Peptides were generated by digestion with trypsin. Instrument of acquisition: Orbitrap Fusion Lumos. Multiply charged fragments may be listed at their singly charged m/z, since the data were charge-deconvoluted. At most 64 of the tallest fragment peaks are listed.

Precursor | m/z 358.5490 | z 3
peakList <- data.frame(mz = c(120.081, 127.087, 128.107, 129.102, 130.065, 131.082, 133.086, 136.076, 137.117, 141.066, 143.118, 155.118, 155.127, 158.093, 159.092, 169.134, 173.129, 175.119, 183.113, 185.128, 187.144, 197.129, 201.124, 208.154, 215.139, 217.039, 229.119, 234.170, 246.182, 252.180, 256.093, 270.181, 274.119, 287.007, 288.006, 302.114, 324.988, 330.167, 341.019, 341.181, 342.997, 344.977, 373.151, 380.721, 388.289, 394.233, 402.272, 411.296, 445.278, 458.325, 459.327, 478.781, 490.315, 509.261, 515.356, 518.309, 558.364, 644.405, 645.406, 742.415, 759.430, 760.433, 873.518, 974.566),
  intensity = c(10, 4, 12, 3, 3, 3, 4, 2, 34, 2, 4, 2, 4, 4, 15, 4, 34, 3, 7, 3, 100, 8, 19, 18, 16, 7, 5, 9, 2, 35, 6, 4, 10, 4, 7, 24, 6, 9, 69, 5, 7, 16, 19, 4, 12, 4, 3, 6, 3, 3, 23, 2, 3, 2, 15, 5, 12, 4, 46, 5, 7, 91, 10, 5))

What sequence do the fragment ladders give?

In neutral form, the 3+ precursor at m/z 358.5490 has a mass of 1072.625 Da.

Starting from water plus a proton (19.018), the y series reads from the C-terminus:
y1 155.127: +136.109 = K(+8.01)
y2 252.180: +97.053 = P
y3 388.289: +136.109 = K(+8.01)
y4 459.327: +71.038 = A
y5 645.406: +186.079 = W
y6 760.433: +115.027 = D
y7 873.518: +113.085 = L/I
y8 974.566: +101.048 = T
Remaining mass between the last y ion and MH+: 99.07 = V

The peptide comes out as VTLDWAK(+8)PK(+8), calculated mass 1072.625 Da. The mass differences alone cannot distinguish L from I.

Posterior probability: 0.99
Fragment matches: y_6 at 760.433, y_5 at 645.406, y_2 at 252.180, y_1-H2O at 137.117, a_2 at 173.129, y_4 at 459.327, b_2 at 201.124, internal DWA at 373.151, imm. W at 159.092, y_3 at 388.289, y_7 at 873.518, internal TLD at 330.167, y_2-H2O at 234.170, b_2-H2O at 183.113, y_8 at 974.566, y_1 at 155.127, y_6^2 at 380.721, internal WAK(+8) at 394.233, internal DWAK(+8) at 509.261, y_8-H2O^2 at 478.781